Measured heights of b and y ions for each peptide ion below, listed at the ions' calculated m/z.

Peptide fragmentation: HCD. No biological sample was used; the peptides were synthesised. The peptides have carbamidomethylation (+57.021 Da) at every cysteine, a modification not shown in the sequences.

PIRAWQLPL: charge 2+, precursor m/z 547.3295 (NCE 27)
```
211.144 (2) [b2]
229.155 (99) [y2]
342.239 (8) [y3]
367.245 (2) [b3]
376.714 (16) [b6(2+)]
433.256 (12) [b7(2+)]
481.782 (7) [b8(2+)]
624.362 (2) [b5]
752.420 (20) [b6]
865.504 (100) [b7]
883.515 (2) [y7]
```

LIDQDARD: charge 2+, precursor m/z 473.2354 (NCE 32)
```
227.175 (7) [b2]
290.146 (2) [y2]
342.202 (2) [b3]
361.183 (32) [y3]
476.210 (8) [y4]
604.269 (30) [y5]
719.295 (100) [y6]
832.380 (20) [y7]
```

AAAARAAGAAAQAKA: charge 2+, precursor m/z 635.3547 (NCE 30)
```
143.081 (8) [b2]
214.119 (9) [b3]
218.150 (48) [y2]
285.156 (6) [b4]
289.187 (24) [y3]
356.198 (7) [b9(2+)]
391.717 (12) [b10(2+)]
417.246 (7) [y4]
427.236 (15) [b11(2+)]
488.283 (6) [y5]
491.265 (22) [b12(2+)]
512.294 (6) [b6]
526.783 (14) [b13(2+)]
528.799 (3) [y12(2+)]
559.320 (2) [y6]
564.318 (4) [y13(2+)]
583.331 (5) [b7]
590.831 (8) [b14(2+)]
599.836 (27) [y14(2+)]
640.353 (2) [b8]
687.378 (2) [y8]
711.390 (9) [b9]
758.416 (2) [y9]
782.427 (26) [b10]
853.464 (46) [b11]
981.522 (67) [b12]
985.554 (3) [y11]
1052.560 (100) [b13]
1056.591 (2) [y12]
1127.628 (3) [y13]
```

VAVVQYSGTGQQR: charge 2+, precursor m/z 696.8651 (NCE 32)
```
171.113 (54) [b2]
175.119 (8) [y1]
270.181 (77) [b3]
303.178 (7) [y2]
369.250 (12) [b4]
431.236 (2) [y3]
448.715 (1) [y8(2+)]
488.258 (12) [y4]
497.308 (6) [b5]
512.744 (2) [y9(2+)]
562.278 (2) [y10(2+)]
589.305 (8) [y5]
646.327 (31) [y6]
647.331 (7) [y12(2+)]
660.372 (2) [b6]
733.359 (74) [y7]
896.422 (100) [y8]
1024.481 (81) [y9]
1123.549 (41) [y10]
1222.617 (9) [y11]
1293.655 (2) [y12]
```

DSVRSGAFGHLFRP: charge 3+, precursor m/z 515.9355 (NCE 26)
```
335.195 (60) [y5(2+)]
363.706 (40) [y6(2+)]
419.240 (60) [y3]
507.741 (100) [b10(2+)]
532.324 (100) [y4]
564.283 (20) [b11(2+)]
673.326 (20) [b7]
877.416 (60) [b9]
```

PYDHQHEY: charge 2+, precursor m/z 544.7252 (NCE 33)
```
182.081 (19) [y1]
261.123 (28) [b2]
376.150 (37) [b3]
389.667 (81) [b6(2+)]
414.667 (14) [y6(2+)]
448.183 (73) [y3]
454.188 (100) [b7(2+)]
496.199 (30) [y7(2+)]
513.209 (22) [b4]
576.241 (23) [y4]
641.268 (48) [b5]
713.300 (52) [y5]
778.327 (39) [b6]
828.327 (77) [y6]
991.390 (82) [y7]
```

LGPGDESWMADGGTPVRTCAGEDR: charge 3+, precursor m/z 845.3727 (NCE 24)
```
171.113 (6) [b2]
175.119 (19) [y1]
290.146 (19) [y2]
440.214 (19) [b5]
569.257 (12) [b6]
580.777 (12) [y10(2+)]
656.289 (12) [b7]
688.323 (81) [y13(2+)]
745.836 (31) [y14(2+)]
781.355 (75) [y15(2+)]
846.875 (100) [y16(2+)]
939.915 (62) [y17(2+)]
973.408 (6) [b9]
983.431 (100) [y18(2+)]
1047.952 (69) [y19(2+)]
1105.465 (31) [y20(2+)]
1133.976 (44) [y21(2+)]
1159.472 (12) [b11]
1182.503 (12) [y22(2+)]
1211.013 (12) [y23(2+)]
```

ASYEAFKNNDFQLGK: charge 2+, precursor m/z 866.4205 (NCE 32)
```
147.113 (22) [y1]
159.076 (7) [b2]
204.134 (100) [y2]
317.218 (80) [y3]
322.140 (12) [b3]
445.277 (22) [y4]
451.182 (46) [b4]
522.219 (29) [b5]
532.280 (10) [y9(2+)]
570.751 (12) [b10(2+)]
592.345 (49) [y5]
605.814 (12) [y10(2+)]
641.333 (20) [y11(2+)]
644.286 (5) [b11(2+)]
669.288 (15) [b6]
705.854 (17) [y12(2+)]
707.372 (12) [y6]
787.386 (27) [y13(2+)]
797.383 (7) [b7]
821.415 (22) [y7]
830.902 (17) [y14(2+)]
911.426 (10) [b8]
935.458 (76) [y8]
1025.469 (7) [b9]
1063.553 (63) [y9]
1140.496 (32) [b10]
1210.621 (46) [y10]
1281.659 (39) [y11]
1287.564 (12) [b11]
1410.701 (12) [y12]
1415.623 (12) [b12]
1528.707 (7) [b13]
```